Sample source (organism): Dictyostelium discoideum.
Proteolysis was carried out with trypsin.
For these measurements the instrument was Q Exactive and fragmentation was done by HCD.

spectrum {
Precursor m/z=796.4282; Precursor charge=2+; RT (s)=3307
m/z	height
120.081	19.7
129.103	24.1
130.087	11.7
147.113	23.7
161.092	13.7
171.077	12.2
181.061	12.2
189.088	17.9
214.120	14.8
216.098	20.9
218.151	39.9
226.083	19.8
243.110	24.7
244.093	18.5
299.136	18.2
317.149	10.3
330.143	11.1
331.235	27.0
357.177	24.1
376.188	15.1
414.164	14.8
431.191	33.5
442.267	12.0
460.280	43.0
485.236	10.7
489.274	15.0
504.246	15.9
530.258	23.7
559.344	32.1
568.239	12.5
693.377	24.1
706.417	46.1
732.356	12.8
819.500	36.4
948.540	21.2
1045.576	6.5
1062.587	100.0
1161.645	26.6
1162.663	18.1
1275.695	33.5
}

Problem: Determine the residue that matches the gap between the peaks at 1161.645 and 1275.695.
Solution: Taking the difference yields 114.050, in agreement with asparagine (N), residue mass 114.043.

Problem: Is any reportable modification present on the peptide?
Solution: The answer is no.

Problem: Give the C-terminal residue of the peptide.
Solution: K, lysine.

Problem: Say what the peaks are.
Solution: [(147.113, "y(1) +K"), (218.151, "y(2) +A"), (331.235, "y(3) +I"), (460.280, "y(4) +E"), (559.344, "y(5) +V"), (706.417, "y(6) +F"), (819.500, "y(7) +L"), (948.540, "y(8) +E"), (1062.587, "y(9) +N"), (1161.645, "y(10) +V"), (1275.695, "y(11) +N"), (189.088, "b(2) +TS"), (317.149, "b(3) +Q"), (431.191, "b(4) +N"), (530.258, "b(5) +V"), (129.103, "y(1)-18"), (130.087, "y(1)-17"), (442.267, "y(4)-18"), (693.377, "y(12)-18(2+)"), (171.077, "b(2)-18"), (299.136, "b(3)-18"), (414.164, "b(4)-17"), (161.092, "a(2)"), (214.120, "int NV"), (216.098, "int SQ"), (226.083, "int NE-18"), (243.110, "int QN"), (244.093, "int NE"), (330.143, "int SQN"), (357.177, "int NEL"), (376.188, "int FVE"), (489.274, "int ELFV"), (504.246, "int NELF"), (120.081, "imm F")]

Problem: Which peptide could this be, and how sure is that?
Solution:
- TSQNVNELFVEIAK [99%]

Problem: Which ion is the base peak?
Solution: The identity of the m/z 1062.587 peak is y(9): the last 9 residues (NELFVEIAK), charge 1+.

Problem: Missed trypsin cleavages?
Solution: The peptide contains none.

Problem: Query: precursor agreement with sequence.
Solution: +10.4 ppm, based on a calculated m/z of 796.4199.